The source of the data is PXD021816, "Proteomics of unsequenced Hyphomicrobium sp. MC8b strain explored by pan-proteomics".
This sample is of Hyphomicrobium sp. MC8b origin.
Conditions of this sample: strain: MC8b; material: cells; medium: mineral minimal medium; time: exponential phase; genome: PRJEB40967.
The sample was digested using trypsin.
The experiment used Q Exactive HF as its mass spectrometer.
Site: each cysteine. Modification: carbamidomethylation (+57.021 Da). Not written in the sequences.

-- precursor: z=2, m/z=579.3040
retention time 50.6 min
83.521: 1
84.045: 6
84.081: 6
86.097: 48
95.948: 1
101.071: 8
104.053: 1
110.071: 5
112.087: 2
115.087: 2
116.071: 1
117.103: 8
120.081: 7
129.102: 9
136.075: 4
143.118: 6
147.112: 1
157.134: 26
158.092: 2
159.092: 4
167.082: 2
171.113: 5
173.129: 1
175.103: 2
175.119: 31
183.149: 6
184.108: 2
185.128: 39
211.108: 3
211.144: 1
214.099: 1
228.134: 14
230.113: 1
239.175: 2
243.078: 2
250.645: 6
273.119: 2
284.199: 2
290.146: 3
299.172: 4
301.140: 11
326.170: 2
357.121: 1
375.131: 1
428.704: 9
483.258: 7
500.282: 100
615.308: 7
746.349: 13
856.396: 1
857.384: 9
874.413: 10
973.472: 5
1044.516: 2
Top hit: IAVQMDPIDR (secure, 99%)
Mods: none | Chemical formula: C49H84N14O16S | Calculated mass: 1156.5910 Da | Precursor error: +2.1 ppm | Share of listed intensity explained: 81% | Bonds covered: 8 of 9 | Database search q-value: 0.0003 | Observed mass: 1156.593 Da
Assigned peaks:
  84.045 Q-NH3 immonium
  86.097 L/I immonium
  101.071 Q immonium
  104.053 M immonium
  112.087 R-NH3 immonium
  143.118 AV-CO internal
  157.134 a2
  158.092 y1-NH3
  171.113 AV internal
  175.119 y1
  183.149 PI-CO internal
  185.128 b2
  211.144 PI internal
  228.134 VQ internal
  273.119 y2-NH3
  284.199 b3
  290.146 y2
  299.172 AVQ internal
  326.170 DPI internal
  375.131 QMD internal
  428.704 y7-H2O^2
  483.258 y4-NH3
  500.282 y4
  615.308 y5
  746.349 y6
  856.396 y7-H2O
  857.384 y7-NH3
  874.413 y7
  973.472 y8
  1044.516 y9